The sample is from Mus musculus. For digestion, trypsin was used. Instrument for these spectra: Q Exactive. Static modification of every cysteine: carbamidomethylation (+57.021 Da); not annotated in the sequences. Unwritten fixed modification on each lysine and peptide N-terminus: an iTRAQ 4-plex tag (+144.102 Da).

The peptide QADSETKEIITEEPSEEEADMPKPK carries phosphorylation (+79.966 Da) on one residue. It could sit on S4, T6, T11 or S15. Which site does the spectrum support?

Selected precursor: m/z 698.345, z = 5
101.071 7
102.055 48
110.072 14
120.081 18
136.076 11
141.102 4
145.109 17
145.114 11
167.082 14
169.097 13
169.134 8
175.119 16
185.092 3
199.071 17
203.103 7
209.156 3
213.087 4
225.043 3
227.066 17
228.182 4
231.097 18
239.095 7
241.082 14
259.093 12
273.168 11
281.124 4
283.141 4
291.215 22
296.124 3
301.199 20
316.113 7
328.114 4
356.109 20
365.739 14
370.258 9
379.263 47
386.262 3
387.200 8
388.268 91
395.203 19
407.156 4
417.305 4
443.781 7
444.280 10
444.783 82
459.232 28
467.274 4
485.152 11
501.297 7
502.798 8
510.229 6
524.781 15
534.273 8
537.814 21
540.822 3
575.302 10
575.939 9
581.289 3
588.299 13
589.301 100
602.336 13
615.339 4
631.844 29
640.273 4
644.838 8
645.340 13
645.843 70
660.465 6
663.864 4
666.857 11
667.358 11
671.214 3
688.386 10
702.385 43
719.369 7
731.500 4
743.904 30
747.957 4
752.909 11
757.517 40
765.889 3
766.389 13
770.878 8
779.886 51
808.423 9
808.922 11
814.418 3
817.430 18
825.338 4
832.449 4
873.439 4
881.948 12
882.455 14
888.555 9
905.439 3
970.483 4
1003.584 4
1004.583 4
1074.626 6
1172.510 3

The site is S15, and the peptide is written QADSETKEIITEEPS(+79.97)EEEADMPKPK. The evidence from b11++ at 752.909, b12++ at 817.430 and b13++ at 881.948 fits S15 and not T11. A fit to b8++ at 589.301, b9++ at 645.843 and b10++ at 702.385 is obtained with S15 and not with T6. A fit to b8++ at 589.301, b9++ at 645.843 and b10++ at 702.385 is obtained with S15 and not with S4.

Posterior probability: 99%
Fragment ions:
y1 291.215
y2 388.268
y3 660.465
y4 757.517
y4++ 379.263
y5 888.555
y5++ 444.783
y6 1003.584
y7 1074.626
y7++ 537.814
y8++ 602.336
y9++ 666.857
y12+++ 575.939
b1 273.168
b3 459.232
b7++ 524.781
b8++ 589.301
b9++ 645.843
b10++ 702.385
b11++ 752.909
b12++ 817.430
b13++ 881.948
y2-H2O 370.258
y11-H3PO4++ 765.889
y12-H3PO4++ 814.418
b11-H2O++ 743.904
b12-H2O++ 808.423
b12-NH3++ 808.922
b13-NH3++ 873.439
int. ET-CO 203.103
int. ET-H2O 213.087
int. ET 231.097
int. EE-H2O 241.082
int. EE 259.093
int. EAD 316.113
int. MPK 501.297
Imm-Q 101.071
Imm-E 102.055
tag ion 145.109
y9++ 13C 667.358
b13++ 13C 882.455
y6 13C 1004.583